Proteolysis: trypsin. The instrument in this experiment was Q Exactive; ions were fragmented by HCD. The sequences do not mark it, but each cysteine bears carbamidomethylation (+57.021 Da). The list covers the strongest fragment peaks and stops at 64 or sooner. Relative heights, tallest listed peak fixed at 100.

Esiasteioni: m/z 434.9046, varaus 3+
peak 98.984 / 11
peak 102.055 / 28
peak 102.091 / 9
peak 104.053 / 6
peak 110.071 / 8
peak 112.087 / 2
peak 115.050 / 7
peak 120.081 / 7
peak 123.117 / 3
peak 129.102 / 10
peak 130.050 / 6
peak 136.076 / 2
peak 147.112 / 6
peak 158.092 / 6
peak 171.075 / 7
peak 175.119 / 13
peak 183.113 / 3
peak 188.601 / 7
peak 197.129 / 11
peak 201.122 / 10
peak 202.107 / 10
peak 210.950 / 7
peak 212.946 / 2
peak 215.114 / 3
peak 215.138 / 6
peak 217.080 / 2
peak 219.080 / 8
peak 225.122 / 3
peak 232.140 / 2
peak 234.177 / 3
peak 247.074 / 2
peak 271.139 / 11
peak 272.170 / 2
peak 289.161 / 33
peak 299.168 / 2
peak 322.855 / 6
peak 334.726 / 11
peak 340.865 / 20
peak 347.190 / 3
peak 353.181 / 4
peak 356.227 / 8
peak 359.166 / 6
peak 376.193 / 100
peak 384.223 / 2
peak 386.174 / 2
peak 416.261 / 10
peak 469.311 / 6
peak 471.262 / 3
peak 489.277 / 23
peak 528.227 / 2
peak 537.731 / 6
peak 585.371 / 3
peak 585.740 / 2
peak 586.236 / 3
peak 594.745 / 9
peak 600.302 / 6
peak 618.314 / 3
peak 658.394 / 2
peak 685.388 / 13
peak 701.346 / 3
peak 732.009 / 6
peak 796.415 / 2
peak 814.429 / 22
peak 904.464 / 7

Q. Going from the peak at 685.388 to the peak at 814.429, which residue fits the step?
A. Peak-to-peak difference 129.041; matches glutamate (E), residue mass 129.043.

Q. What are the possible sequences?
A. LK(gg)LSEELSGGR (confidence 99%)

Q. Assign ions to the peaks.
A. 102.06 is immonium E; 112.09 is immonium R-NH3; 115.05 is int. GG; 158.09 is y1-NH3; 175.12 is y1; 183.11 is int. LS-H2O; 188.60 is y4++; 201.12 is int. LS; 215.11 is y2-NH3; 217.08 is int. SE; 232.14 is y2; 289.16 is y3; 356.23 is b2; 359.17 is y4-NH3; 376.19 is y4; 469.31 is b3; 471.26 is y5-H2O; 489.28 is y5; 600.30 is y6-H2O; 618.31 is y6; 685.39 is b5; 796.42 is b6-H2O; 814.43 is b6

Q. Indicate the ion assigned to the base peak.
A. The signal at m/z 376.193 corresponds to y4, namely the last 4 residues (SGGR), charge 1+.

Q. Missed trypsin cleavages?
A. Missed cleavages: none.

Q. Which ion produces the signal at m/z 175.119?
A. The ion observed at m/z 175.119 is y1. It represents the last residue (R), charge 1+.